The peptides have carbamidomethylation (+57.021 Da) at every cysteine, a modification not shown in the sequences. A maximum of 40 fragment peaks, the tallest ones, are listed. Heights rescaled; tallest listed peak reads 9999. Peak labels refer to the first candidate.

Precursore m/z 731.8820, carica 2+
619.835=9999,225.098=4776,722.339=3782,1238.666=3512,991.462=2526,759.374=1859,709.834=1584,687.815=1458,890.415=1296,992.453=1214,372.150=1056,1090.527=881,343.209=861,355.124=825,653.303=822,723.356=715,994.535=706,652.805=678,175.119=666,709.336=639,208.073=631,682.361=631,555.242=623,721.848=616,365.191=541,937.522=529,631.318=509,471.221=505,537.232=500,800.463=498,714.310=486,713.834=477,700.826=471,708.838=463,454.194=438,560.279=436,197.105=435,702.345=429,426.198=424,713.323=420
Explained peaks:
m/z 175.12: y1+
m/z 197.11: a2+
m/z 225.10: b2+
m/z 365.19: int. GHAV
m/z 619.84: y12++
m/z 800.46: y8+
m/z 937.52: y9+
m/z 994.54: y10+
m/z 1238.67: y12+
Match: SHPFGHAVVAGVER
Chance of being right: 0.90
Runners-up: none
Mods: none
Formula: C65H99N21O18
Calculated monoisotopic mass: 1461.7477 Da
Intensity explained: 43%
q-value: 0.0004
Neutral mass: 1461.749 Da

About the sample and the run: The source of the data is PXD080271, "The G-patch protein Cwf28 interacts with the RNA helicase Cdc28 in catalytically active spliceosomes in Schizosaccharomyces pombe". This one is from Schizosaccharomyces pombe. Sample details: strain: h- cwf28-TAP::KanMX4; genotype: Cwf28 C-terminally TAP-tagged; material: tandem affinity purification eluate from cells; treatment: bait: Cwf28-TAP; medium: YE + 5S, 32 °C; extract: tandem affinity purification, tryptic digest. Proteins were proteolysed with trypsin. Recorded with HCD fragmentation (instrument: LTQ Orbitrap Elite).